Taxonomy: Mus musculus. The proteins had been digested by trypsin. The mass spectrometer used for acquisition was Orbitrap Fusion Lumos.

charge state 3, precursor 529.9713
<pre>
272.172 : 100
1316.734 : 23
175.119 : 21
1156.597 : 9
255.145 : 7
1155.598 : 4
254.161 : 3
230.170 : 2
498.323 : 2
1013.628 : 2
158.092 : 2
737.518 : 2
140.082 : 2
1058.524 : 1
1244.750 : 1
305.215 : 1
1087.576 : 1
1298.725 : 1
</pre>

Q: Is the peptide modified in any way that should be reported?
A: Yes, record a TMTpro tag on the N-terminus and a TMTpro tag on K1.

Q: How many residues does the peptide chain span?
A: Number of residues: 8.

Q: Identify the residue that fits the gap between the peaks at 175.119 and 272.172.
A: The peaks are 97.053 apart, matching proline (P) with residue mass 97.053.

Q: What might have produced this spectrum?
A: [TMTpro]-K[TMTpro]FESTDPR (prob. 99%)

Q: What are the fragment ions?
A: 158.09 -> y1-NH3; 175.12 -> y1; 254.16 -> y2-H2O; 255.15 -> y2-NH3; 272.17 -> y2; 305.22 -> tag ion; 737.52 -> b1; 1013.63 -> b3; 1298.73 -> b6-H2O; 1316.73 -> b6

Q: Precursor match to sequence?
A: The error is +0.5 ppm relative to the theoretical m/z of 529.9711.

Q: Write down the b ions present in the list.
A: b1, b3 and b6.

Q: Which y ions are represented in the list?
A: y1 and y2.